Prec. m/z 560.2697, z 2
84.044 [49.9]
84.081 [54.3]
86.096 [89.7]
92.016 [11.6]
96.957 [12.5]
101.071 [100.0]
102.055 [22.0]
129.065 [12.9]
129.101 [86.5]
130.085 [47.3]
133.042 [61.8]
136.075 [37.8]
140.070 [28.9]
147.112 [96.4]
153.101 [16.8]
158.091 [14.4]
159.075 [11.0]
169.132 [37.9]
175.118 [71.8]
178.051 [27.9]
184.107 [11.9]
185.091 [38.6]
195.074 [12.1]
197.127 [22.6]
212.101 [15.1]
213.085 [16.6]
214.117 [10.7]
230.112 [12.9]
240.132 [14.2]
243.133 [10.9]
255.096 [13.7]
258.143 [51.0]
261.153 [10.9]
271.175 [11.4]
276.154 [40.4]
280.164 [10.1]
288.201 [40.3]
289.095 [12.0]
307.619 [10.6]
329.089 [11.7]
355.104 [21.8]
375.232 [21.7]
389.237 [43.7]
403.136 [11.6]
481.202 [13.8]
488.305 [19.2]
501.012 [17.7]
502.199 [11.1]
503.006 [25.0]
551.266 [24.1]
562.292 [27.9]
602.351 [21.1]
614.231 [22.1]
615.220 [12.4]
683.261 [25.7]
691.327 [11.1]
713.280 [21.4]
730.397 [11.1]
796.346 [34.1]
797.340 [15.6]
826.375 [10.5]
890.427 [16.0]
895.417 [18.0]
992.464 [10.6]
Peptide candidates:
1. QTC(cam)QNVLEK (confidence 0.90)
Molecular formula: C45H78N14O17S
Calculated mass: 1118.5390 Da
Error: -12.6 ppm
Cleavages seen: 6 of 8
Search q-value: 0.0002
Precursor neutral mass: 1118.525 Da
Residues the ladder does not order: Q1-T2, C3-Q4
Ion assignments:
147.112 → y1
276.154 → y2
389.237 → y3
488.305 → y4
602.351 → y5
890.427 → y7
230.112 → b2
129.101 → y1-18
130.085 → y1-17
258.143 → y2-18
212.101 → b2-18
213.085 → b2-17
614.231 → b5-18
615.220 → b5-17
826.375 → b7-18
101.071 → a1
551.266 → parent-18(2+)
403.136 → int C(cam)QN
84.044 → immonium E-18
84.081 → immonium K-17
86.096 → immonium L/I
102.055 → immonium E
133.042 → immonium C(cam)

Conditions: The study purifies postsynaptic density lattices from rat forebrain synaptic plasma membranes using different octylglucoside detergent concentrations, giving enriched-type and lean-type preparations. Shotgun proteomics of detergent-soluble and insoluble fractions identifies a minimum essential cytoskeleton, tubulin-based, and associated non-essential proteins. Sample conditions: organism: Rattus norvegicus. Proteolysis: trypsin. Precursors were fragmented using HCD; instrument: Q Exactive.